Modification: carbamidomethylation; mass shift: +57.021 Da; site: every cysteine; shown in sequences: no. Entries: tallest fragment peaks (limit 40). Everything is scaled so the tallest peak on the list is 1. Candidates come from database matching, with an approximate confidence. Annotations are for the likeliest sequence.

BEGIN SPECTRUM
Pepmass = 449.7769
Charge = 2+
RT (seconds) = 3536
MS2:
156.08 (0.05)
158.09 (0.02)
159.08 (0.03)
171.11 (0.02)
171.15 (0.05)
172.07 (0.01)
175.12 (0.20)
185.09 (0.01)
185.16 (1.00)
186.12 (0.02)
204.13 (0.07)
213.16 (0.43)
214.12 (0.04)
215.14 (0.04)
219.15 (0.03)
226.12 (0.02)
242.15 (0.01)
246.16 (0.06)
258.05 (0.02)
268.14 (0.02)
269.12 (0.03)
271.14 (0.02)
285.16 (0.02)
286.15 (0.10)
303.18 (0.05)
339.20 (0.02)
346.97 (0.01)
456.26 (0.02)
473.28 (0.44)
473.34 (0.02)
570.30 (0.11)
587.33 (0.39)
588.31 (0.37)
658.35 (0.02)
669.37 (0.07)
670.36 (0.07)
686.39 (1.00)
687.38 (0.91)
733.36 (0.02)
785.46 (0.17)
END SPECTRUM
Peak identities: 686.39 (y6), 185.16 (a2), 473.28 (y4), 213.16 (b2), 587.33 (y5), 175.12 (y1), 785.46 (y7), 570.30 (y5-NH3), 286.15 (y2-NH3), 669.37 (y6-NH3), 303.18 (y2), 214.12 (int VN), 186.12 (int VN-CO), 171.11 (int GL), 285.16 (int NGL), 271.14 (int VNG), 158.09 (y1-NH3), 456.26 (y4-NH3), 172.07 (int NG), 242.15 (int LQ)
Match: IVVNGLQR (very strong, 99%)
Modified residues: none
Elemental formula: C39H71N13O11
Explained intensity: 69%
Cleavages seen: 6 of 7
Taxon: Pseudomonas aeruginosa
Residues the ladder does not order: G5-L6

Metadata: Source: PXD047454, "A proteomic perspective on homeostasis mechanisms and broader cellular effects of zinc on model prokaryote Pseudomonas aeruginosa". Species sampled: Pseudomonas aeruginosa PAO1. Protease for the digest: trypsin. The instrument in this experiment was Q Exactive.